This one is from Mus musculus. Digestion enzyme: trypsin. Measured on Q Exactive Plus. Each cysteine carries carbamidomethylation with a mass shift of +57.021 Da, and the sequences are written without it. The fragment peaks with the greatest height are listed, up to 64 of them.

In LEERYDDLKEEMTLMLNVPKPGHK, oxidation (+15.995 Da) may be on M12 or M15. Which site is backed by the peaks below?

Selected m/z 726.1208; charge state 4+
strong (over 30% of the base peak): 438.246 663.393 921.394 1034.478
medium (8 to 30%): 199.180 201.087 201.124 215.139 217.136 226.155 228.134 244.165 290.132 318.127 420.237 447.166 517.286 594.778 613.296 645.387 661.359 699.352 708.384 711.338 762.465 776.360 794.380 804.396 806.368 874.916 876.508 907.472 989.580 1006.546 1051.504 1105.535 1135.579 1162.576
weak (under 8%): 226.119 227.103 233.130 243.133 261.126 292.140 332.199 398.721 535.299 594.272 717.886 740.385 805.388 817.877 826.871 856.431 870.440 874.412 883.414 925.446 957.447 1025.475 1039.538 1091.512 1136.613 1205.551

The modified residue is M15: LEERYDDLKEEMTLM[Oxidation]LNVPKPGHK. Fits M15, not M12: b12++ at 776.360, b13++ at 826.871 and y10+ at 1136.613.

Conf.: near certain
Identified fragments:
m/z 438.246: y4+
m/z 663.393: y6+
m/z 332.199: y6++
m/z 762.465: y7+
m/z 876.508: y8+
m/z 989.580: y9+
m/z 1136.613: y10+
m/z 870.440: y15++
m/z 243.133: b2+
m/z 806.368: b6+
m/z 921.394: b7+
m/z 1034.478: b8+
m/z 1162.576: b9+
m/z 776.360: b12++
m/z 826.871: b13++
m/z 883.414: b14++
m/z 420.237: y4-H2O+
m/z 1039.538: y18-H2O++
m/z 817.877: b13-H2O++
m/z 874.412: b14-H2O++
m/z 874.916: b14-NH3++
m/z 215.139: a2+
m/z 226.155: int. PK
m/z 228.134: int. LN
m/z 233.130: int. LM[Oxidation]-CO
m/z 261.126: int. LM[Oxidation]
m/z 292.140: int. PGH
m/z 517.286: int. PKPGH